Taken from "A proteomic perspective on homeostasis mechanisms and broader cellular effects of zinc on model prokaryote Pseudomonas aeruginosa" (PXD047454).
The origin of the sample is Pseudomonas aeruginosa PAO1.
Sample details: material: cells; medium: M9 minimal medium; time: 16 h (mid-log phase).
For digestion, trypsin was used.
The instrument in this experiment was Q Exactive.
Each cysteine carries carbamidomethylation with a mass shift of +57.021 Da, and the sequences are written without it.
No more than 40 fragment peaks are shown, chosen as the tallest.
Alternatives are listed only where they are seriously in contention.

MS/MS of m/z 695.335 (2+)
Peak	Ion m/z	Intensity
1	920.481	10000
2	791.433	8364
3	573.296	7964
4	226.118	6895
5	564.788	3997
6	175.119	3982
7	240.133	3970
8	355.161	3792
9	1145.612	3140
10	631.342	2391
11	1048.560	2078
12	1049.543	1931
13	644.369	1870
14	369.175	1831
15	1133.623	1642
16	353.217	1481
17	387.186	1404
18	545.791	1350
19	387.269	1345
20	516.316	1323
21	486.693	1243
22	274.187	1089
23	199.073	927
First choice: EDPQEFQELVR, probability 0.99
PTMs: none; Molecular formula: C60H92N16O22; Theoretical neutral mass: 1388.6572 Da; Organism: Pseudomonas aeruginosa; Neutral mass: 1388.655 Da
Annotation: 175.12 is y1 | 226.12 is int(PQ) | 274.19 is y2 | 355.16 is int(PQE) | 387.27 is y3 | 516.32 is y4 | 564.79 is y9-NH3++ | 573.30 is y9++ | 644.37 is y5 | 791.43 is y6 | 920.48 is y7 | 1048.56 is y8 | 1145.61 is y9